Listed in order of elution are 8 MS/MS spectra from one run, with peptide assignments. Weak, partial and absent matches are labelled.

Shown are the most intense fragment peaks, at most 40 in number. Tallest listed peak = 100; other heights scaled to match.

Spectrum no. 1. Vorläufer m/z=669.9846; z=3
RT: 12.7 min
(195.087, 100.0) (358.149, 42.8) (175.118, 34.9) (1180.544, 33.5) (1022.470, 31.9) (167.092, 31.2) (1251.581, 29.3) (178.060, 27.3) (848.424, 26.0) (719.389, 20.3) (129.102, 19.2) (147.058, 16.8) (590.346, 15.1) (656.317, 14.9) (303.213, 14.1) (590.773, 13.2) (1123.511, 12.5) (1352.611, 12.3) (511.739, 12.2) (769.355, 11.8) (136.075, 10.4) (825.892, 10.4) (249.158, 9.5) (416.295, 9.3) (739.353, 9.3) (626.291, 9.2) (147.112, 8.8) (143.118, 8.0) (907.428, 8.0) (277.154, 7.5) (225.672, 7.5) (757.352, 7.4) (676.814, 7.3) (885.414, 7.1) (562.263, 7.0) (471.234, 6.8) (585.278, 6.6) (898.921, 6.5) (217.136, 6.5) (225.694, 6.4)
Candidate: GHYLNATAGTC[+57.0215]E[+57.0215]EMIKR (0.25); alternatively GHYLNATAGTC[+57.0215]E[+57.0215]EMLKR (0.25); alternatively GHYLNATAGTC[+57.0215]EE[+57.0215]MIKR (0.25)
Matched peaks under the best match: b2 at 195.09; b3 at 358.15; y1 at 175.12; y9 at 1180.54; y7 at 1022.47; a2 at 167.09; y10 at 1251.58; b6 at 656.32; y2 at 303.21; y9++ at 590.77; y8 at 1123.51; y11 at 1352.61; y7++ at 511.74; y13++ at 769.36; imm. Y at 136.08; y14++ at 825.89; internal YL-CO at 249.16; y3 at 416.30; b7-H2O at 739.35; y10++ at 626.29; y15++ at 907.43; internal YL at 277.15; b7 at 757.35; y11++ at 676.81; b9 at 885.41; y8++ at 562.26; b4 at 471.23; b5 at 585.28; y15-NH3++ at 898.92

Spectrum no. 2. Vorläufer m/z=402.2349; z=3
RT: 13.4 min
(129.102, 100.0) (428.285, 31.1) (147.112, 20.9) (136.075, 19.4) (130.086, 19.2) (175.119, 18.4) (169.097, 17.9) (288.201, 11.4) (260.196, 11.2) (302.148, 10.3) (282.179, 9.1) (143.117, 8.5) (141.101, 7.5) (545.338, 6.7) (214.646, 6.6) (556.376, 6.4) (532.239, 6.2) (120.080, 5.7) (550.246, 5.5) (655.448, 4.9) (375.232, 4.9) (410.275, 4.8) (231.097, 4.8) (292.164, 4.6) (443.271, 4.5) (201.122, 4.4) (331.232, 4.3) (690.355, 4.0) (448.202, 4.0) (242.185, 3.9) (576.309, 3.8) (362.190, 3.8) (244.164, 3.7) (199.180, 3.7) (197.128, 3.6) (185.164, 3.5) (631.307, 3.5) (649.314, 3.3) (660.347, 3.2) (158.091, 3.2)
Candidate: [+27.9949]-KYTEVKPALK (0.85)
Matched peaks: a1 at 129.10; y4 at 428.29; y1 at 147.11; imm. Y at 136.08; y1-NH3 at 130.09; internal PA at 169.10; y2 at 260.20; b2-H2O at 302.15; internal PAL at 282.18; internal PA-CO at 141.10; y4++ at 214.65; y5 at 556.38; b4-H2O at 532.24; b4 at 550.25; y6 at 655.45; y4-H2O at 410.28; internal TE at 231.10; a2 at 292.16; y8++ at 443.27; y3 at 331.23; y2-H2O at 242.19; b5-H2O at 631.31; b5 at 649.31

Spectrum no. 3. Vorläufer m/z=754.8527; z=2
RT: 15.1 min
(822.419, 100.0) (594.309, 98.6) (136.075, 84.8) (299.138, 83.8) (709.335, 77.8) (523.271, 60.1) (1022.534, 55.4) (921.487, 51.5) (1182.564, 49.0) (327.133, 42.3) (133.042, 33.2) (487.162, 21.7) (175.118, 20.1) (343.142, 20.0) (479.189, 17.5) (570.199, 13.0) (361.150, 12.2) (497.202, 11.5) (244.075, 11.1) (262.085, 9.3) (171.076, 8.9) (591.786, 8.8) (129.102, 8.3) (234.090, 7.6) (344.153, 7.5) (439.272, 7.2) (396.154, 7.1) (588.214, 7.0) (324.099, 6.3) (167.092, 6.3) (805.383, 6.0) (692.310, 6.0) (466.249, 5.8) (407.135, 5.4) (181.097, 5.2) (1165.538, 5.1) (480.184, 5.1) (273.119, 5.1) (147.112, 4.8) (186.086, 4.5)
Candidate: YYC[+57.0215]TVIDAPGH[+57.0215]R (0.70)
Matched peaks: y7 at 822.42; y5 at 594.31; imm. Y at 136.08; a2 at 299.14; y6 at 709.34; y4 at 523.27; y9 at 1022.53; y8 at 921.49; y10 at 1182.56; b2 at 327.13; imm. C(cam) at 133.04; b3 at 487.16; y1 at 175.12; internal C[+57.0215]TV-H2O at 343.14; b4-H2O at 570.20; internal C[+57.0215]TV at 361.15; internal C[+57.0215]T-H2O at 244.08; internal C[+57.0215]T at 262.09; y10++ at 591.79; internal C[+57.0215]T-CO at 234.09; b4 at 588.21; internal YC[+57.0215] at 324.10; y6-NH3 at 692.31; y10-NH3 at 1165.54

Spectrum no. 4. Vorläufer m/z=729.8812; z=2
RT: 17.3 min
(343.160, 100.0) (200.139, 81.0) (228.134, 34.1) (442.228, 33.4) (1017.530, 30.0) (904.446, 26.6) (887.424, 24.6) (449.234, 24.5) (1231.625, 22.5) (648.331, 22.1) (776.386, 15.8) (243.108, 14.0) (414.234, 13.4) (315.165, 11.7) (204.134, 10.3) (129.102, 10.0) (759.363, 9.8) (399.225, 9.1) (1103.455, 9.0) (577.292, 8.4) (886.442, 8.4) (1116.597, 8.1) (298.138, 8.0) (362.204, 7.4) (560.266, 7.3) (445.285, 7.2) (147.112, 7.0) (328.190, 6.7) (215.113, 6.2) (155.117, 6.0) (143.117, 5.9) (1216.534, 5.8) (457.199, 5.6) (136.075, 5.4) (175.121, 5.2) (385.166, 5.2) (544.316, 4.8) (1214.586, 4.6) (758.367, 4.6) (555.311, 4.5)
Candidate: [+57.0215]-GLDVIQQAQSGTGK (0.70)
Matched peaks: b3 at 343.16; a2 at 200.14; b2 at 228.13; b4 at 442.23; y10 at 1017.53; y9 at 904.45; y9-NH3 at 887.42; y5 at 449.23; y12 at 1231.63; y7 at 648.33; y8 at 776.39; a4 at 414.23; a3 at 315.17; y2 at 204.13; y1-H2O at 129.10; y8-NH3 at 759.36; y6 at 577.29; y9-H2O at 886.44; y11 at 1116.60; y4 at 362.20; y6-NH3 at 560.27; y1 at 147.11; b5 at 555.31

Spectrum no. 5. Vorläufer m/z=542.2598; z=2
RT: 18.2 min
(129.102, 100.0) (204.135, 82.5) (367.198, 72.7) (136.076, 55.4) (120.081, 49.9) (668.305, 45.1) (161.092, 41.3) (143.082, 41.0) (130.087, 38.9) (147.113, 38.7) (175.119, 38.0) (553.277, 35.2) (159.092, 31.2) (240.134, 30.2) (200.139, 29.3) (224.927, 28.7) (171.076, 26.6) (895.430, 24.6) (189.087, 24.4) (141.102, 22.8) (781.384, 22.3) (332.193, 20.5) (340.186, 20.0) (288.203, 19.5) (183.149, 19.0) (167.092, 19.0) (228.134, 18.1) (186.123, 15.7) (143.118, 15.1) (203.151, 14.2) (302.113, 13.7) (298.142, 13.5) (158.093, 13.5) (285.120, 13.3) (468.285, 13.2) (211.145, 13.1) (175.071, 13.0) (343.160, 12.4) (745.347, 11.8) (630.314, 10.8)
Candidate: no confident match

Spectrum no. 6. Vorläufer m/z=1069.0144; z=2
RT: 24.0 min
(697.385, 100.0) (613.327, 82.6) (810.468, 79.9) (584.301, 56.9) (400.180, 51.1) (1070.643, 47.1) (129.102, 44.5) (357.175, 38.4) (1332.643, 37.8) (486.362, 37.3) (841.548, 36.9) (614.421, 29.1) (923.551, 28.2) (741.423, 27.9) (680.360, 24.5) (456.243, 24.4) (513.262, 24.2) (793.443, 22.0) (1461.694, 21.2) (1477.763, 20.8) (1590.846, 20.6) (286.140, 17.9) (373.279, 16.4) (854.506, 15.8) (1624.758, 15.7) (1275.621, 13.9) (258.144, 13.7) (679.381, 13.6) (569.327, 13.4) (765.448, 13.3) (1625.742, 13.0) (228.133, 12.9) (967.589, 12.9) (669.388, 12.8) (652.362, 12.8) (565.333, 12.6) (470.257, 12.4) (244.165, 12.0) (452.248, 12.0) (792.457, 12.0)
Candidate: [+57.0215]-VENLYEGPLDDQYANAIR (0.20); alternatively VE[+57.0215]NLYEGPLDDQYANAIR (0.15)
Matched peaks under the best match: b3 at 400.18; a1 at 129.10; internal ENL at 357.18; y12 at 1332.64; b4 at 513.26; y13 at 1461.69; b2 at 286.14; y14 at 1624.76; y11 at 1275.62; a2 at 258.14

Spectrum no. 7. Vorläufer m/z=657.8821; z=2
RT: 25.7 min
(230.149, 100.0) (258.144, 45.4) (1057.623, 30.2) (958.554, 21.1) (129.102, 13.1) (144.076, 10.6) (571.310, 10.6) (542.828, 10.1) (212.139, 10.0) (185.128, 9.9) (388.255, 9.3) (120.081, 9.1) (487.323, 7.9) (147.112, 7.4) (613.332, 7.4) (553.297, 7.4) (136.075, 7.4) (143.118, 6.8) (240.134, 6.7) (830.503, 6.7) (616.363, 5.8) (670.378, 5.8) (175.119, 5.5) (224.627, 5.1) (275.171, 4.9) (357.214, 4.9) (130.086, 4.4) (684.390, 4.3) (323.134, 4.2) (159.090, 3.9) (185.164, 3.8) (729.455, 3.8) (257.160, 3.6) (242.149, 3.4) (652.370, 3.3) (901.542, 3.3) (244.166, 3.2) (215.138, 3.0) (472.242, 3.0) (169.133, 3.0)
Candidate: [+57.0215]-SIVGATLEVIQK (0.65)
Matched peaks: a2 at 230.15; b2 at 258.14; y10 at 1057.62; y9 at 958.55; y1-H2O at 129.10; y3 at 388.26; y4 at 487.32; y1 at 147.11; b2-H2O at 240.13; y7 at 830.50; y5 at 616.36; y2 at 275.17; b3 at 357.21; y1-NH3 at 130.09; y6 at 729.46; y2-H2O at 257.16; internal IQ at 242.15; y8 at 901.54; internal TL at 215.14

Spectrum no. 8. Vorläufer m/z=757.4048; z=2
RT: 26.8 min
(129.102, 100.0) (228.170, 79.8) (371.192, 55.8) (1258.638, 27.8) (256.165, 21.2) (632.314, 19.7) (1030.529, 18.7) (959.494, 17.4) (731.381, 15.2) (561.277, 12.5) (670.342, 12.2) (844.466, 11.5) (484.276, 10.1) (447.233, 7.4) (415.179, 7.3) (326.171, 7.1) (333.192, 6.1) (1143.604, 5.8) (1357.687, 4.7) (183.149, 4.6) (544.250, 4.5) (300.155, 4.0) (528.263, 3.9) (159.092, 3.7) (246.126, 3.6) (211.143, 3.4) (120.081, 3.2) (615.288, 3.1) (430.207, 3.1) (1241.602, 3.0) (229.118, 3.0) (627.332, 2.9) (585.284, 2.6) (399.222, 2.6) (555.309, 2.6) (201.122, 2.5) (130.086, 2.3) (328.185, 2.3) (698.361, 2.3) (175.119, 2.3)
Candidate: [+57.0215]-VVDLADIVANNWK (0.75)
Matched peaks: a1 at 129.10; a2 at 228.17; b3 at 371.19; y11 at 1258.64; b2 at 256.17; y5 at 632.31; y9 at 1030.53; y8 at 959.49; y6 at 731.38; y4 at 561.28; b6 at 670.34; y7 at 844.47; b4 at 484.28; y3 at 447.23; internal DLAD at 415.18; y2 at 333.19; y10 at 1143.60; y4-NH3 at 544.25; internal DLA at 300.16; imm. W at 159.09; y5-NH3 at 615.29; y3-NH3 at 430.21; y11-NH3 at 1241.60; internal DL at 229.12; internal VDLA at 399.22; b5 at 555.31; internal DL-CO at 201.12; y1-NH3 at 130.09; internal VDL at 328.19

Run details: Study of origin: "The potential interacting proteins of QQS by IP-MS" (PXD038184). Species sampled: Arabidopsis thaliana. Sample conditions: material: anthers; time: flower stage 12-15; extract: immunoprecipitate. The proteins had been digested by trypsin. Fragmentation was carried out by HCD, with LTQ as the instrument.